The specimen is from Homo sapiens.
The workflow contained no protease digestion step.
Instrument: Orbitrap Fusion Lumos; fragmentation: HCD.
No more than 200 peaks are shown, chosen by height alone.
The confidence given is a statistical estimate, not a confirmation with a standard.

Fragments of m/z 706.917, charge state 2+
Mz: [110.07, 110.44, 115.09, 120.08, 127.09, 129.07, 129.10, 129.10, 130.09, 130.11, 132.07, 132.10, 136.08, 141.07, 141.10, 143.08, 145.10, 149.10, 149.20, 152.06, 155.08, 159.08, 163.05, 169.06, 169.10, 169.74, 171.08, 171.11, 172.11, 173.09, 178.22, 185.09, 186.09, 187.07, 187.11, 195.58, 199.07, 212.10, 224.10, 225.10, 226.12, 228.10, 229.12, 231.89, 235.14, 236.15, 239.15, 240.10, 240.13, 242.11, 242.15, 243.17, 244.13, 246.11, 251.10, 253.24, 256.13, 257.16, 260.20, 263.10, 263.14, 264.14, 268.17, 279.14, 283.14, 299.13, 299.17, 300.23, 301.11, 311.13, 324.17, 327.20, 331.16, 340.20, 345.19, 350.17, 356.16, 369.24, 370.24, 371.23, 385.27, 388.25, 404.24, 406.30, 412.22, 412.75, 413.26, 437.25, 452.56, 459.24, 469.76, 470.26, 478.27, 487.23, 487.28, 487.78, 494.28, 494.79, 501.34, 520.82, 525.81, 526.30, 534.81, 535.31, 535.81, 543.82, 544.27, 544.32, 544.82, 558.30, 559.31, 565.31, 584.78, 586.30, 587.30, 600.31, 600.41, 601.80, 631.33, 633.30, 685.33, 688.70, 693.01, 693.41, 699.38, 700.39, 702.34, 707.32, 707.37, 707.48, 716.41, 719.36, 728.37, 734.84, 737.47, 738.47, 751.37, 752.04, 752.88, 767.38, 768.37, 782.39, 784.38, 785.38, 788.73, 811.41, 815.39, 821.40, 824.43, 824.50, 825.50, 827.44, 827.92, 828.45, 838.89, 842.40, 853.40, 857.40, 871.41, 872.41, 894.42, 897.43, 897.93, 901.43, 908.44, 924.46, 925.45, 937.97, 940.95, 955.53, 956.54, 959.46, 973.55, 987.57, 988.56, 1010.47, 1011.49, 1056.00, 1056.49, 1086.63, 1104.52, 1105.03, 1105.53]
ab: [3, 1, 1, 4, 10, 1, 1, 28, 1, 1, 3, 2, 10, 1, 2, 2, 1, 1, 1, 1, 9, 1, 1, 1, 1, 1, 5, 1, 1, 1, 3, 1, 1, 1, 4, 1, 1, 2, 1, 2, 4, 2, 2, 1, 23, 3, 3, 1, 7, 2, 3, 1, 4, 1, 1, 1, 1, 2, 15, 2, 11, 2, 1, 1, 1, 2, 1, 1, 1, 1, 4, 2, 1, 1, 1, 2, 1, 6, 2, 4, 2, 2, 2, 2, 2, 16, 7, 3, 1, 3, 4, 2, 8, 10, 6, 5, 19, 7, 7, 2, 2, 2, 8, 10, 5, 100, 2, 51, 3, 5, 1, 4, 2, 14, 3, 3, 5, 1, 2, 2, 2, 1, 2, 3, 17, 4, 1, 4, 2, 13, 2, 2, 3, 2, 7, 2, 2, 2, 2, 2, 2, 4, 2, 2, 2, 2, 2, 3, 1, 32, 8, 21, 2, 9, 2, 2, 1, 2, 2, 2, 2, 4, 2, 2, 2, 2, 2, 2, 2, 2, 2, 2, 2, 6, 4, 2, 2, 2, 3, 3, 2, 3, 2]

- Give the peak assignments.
  110.07 is imm(H) | 115.09 is internal AA-CO | 132.10 is y1 | 136.08 is imm(Y) | 143.08 is internal AA | 171.11 is internal AV | 225.10 is internal SH | 235.14 is internal VY-CO | 236.15 is internal VY-CO M+1 | 242.15 is internal IQ | 243.17 is y2-NH3 | 251.10 is internal YS | 257.16 is internal QK | 260.20 is y2 | 263.14 is internal VY | 264.14 is internal VY M+1 | 324.17 is internal SHV | 327.20 is b4 | 350.17 is internal VYS | 369.24 is y6++ | 370.24 is y3-H2O | 371.23 is y3-NH3 | 388.25 is y3 | 404.24 is y7-NH3++ | 412.75 is y7++ | 413.26 is y7++ M+1 | 437.25 is internal SHVI | 487.23 is internal VYSH | 494.28 is y8++ | 494.79 is y8++ M+1 | 501.34 is y4 | 534.81 is y9-H2O++ | 535.31 is y9-NH3++ | 535.81 is y9-NH3++ M+1 | 543.82 is y9++ | 544.32 is y9++ M+1 | 544.82 is y9++ M+2 | 600.41 is y5 | 737.47 is y6 | 738.47 is y6 M+1 | 824.50 is y7 | 825.50 is y7 M+1 | 987.57 is y8 | 1086.63 is y9

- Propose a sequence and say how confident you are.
  ALAAVYSHVIQKL (99%)

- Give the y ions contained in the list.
  y1, y2, y3, y4, y5, y6, y7, y8 and y9.

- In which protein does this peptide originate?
  L-serine dehydratase/L-threonine deaminase (SDS, P20132), residues 273 to 285.

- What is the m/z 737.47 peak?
  The peak at m/z 737.47 belongs to y6, i.e. the last 6 residues (HVIQKL), charge 1+.